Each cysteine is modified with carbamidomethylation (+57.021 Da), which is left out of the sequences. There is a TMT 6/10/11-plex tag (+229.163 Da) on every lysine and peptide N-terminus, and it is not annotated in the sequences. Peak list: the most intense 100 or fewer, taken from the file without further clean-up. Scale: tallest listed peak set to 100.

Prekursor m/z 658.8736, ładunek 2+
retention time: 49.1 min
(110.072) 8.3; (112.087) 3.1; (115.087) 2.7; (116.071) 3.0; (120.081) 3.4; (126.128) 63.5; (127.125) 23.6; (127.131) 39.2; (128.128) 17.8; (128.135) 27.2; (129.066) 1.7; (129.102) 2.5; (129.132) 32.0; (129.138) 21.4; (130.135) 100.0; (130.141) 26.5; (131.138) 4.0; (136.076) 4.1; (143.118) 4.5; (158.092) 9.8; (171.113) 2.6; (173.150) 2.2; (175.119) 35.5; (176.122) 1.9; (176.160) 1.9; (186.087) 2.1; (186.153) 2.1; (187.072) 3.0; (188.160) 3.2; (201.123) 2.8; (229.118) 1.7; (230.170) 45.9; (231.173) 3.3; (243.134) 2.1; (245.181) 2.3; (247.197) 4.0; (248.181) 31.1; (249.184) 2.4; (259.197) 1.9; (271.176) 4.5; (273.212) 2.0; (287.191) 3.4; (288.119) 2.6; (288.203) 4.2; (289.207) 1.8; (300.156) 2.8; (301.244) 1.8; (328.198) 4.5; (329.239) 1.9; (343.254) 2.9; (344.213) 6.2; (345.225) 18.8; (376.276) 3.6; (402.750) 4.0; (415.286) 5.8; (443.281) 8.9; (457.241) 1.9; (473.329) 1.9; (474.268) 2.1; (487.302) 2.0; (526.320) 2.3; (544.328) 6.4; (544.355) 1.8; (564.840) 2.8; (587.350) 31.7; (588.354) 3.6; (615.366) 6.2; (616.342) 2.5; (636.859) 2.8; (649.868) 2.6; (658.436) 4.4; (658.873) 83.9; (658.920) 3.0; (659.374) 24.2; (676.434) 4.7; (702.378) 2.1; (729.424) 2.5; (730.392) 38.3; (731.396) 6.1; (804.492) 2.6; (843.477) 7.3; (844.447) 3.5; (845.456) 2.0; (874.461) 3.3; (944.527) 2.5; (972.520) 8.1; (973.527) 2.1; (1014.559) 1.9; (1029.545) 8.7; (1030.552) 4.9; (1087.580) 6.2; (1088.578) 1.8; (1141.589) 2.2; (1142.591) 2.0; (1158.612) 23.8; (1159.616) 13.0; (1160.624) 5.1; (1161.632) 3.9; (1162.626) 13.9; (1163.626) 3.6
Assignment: GGVTADLEGLR (99%)
PTMs: only the fixed ones; Precursor mass error: +2.1 ppm; Share of listed intensity explained: 79%; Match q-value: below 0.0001; Taxon: Synechococcus elongatus; Order not fixed by the main ion series: none
Fragment assignments: 112.087 imm R-17, 126.128 tag reporter, 127.125 tag reporter, 127.131 tag reporter, 128.128 tag reporter, 128.135 tag reporter, 129.132 tag reporter, 129.138 tag reporter, 130.135 tag reporter, 130.141 tag reporter, 131.138 tag reporter, 143.118 GL-28 internal, 158.092 y(1)-17, 171.113 GL internal, 175.119 y(1), 176.122 y(1)+i, 187.072 AD internal, 201.123 VT internal, 229.118 DL internal, 230.170 tag ion, 231.173 tag ion+i, 243.134 LE internal, 259.197 a(1), 271.176 y(2)-17, 287.191 b(1), 288.119 TAD internal, 288.203 y(2), 289.207 y(2)+i, 300.156 ADL internal, 328.198 y(3)-17, 344.213 b(2), 345.225 y(3), 415.286 a(3), 443.281 b(3), 457.241 y(4)-17, 474.268 y(4), 526.320 b(4)-18, 544.328 b(4), 587.350 y(5), 588.354 y(5)+i, 615.366 b(5), 649.868 p-18(2+), 658.873 p(2+), 659.374 p(2+)+i, 702.378 y(6), 730.392 b(6), 731.396 b(6)+i, 843.477 b(7), 874.461 y(8), 944.527 a(8), 972.520 b(8), 973.527 b(8)+i, 1029.545 b(9), 1030.552 b(9)+i

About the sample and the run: Organism of origin: Synechococcus elongatus PCC 7942 = FACHB-805. Acetone precipitation, TFE-assisted reduction/alkylation, trypsin/LysC digestion, C18 StageTip cleanup, TMT labelling and pooling; nanoLC C18 125-min gradient on Q Exactive HF-X, top-15 HCD DDA. The sample: strain: PCC 7942; method: TMT labelling, nanoLC-MS/MS Q Exactive HF-X, HCD DDA; mixed conditions: uninduced, 2 h induced, 4 h induced degron system (3 replicates each). The proteins underwent trypsin digestion.